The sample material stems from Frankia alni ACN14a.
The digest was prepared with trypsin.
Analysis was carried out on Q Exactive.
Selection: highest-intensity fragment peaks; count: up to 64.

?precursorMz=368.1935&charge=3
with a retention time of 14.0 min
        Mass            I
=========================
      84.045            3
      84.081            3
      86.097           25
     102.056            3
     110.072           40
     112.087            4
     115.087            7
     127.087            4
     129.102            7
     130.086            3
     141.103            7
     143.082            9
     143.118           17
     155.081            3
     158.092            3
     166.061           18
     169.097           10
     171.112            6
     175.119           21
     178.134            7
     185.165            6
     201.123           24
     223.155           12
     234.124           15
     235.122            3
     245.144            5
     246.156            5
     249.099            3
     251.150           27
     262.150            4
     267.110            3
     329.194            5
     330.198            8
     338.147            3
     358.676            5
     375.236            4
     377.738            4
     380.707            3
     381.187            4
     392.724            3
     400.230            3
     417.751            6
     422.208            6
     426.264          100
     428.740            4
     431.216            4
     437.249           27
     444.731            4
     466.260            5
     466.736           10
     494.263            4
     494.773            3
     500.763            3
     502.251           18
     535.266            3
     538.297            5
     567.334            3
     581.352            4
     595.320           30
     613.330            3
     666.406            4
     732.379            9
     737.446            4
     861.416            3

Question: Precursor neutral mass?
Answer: 1101.559 Da. Working: subtract the proton mass 1.00728 from the m/z, then multiply by 3.

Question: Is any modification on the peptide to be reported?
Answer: None to report.

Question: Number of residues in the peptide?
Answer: 10 residues long.

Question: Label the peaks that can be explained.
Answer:
175.12  y1+ +R
375.24  y3+ +TV
538.30  y4+ +Y
595.32  y5+ +G
732.38  y6+ +H
861.42  y7+ +E
431.22  y7++
466.74  y8++ +A
502.25  y9++ +A
171.11  b2+ +VA
158.09  y1-NH3+
422.21  y7-H2O++
143.12  a2+
338.15  int AEH
84.05  imm E-H2O
102.06  imm E
110.07  imm H
112.09  imm R-NH3

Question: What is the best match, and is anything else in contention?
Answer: VAAEHGYTVR (confidence 0.99)

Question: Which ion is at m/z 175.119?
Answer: The peak at m/z 175.119 comes from y1+, that is, the last residue (R), charge 1+.

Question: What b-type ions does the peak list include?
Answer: b2.

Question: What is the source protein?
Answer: Small RNA 2'-O-methyltransferase (FRAAL0279, Q0RTY9), residues 445 to 454.